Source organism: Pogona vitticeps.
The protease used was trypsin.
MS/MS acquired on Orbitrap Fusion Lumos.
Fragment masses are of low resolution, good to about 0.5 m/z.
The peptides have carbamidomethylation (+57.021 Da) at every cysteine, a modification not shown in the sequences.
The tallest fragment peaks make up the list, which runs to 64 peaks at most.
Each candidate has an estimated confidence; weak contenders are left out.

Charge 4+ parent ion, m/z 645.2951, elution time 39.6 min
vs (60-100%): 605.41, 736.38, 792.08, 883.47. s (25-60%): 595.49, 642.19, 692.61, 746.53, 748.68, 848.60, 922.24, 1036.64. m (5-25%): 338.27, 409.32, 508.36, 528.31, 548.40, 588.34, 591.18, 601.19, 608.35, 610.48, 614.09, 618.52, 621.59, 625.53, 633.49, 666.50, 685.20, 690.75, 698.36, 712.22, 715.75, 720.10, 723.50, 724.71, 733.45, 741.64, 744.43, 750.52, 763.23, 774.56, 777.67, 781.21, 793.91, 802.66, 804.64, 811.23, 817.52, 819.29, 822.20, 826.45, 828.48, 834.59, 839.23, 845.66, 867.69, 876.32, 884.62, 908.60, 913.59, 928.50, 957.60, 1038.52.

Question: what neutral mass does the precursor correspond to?
2577.151 Da, calculated as (m/z − 1.00728) × 4.

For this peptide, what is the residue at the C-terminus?
Lysine (K).

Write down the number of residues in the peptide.
Number of residues: 24.

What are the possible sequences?
1. TVHAVSAGSCSNHNCLFMGEGSKK	99%

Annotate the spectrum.
- y5, 548.40
- y6, 605.41
- y7, 736.38
- y8, 883.47
- y16^2, 928.50
- b3, 338.27
- b4, 409.32
- b5, 508.36
- b6, 595.49
- b7, 666.50
- b8, 723.50
- b15^2, 792.08
- b16^2, 848.60
- b17^2, 922.24
- y8+i, 884.62

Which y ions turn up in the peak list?
y5, y6, y7, y8 and y16.

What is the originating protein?
NAD(P)(+)--arginine ADP-ribosyltransferase (LOC110086466, A0A6J0UQT1), residues 248 to 271.

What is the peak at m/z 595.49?
mz=595.49; ion=b6; description=the first 6 residues (TVHAVS), charge 1+

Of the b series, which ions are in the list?
b3, b4, b5, b6, b7, b8, b15, b16 and b17.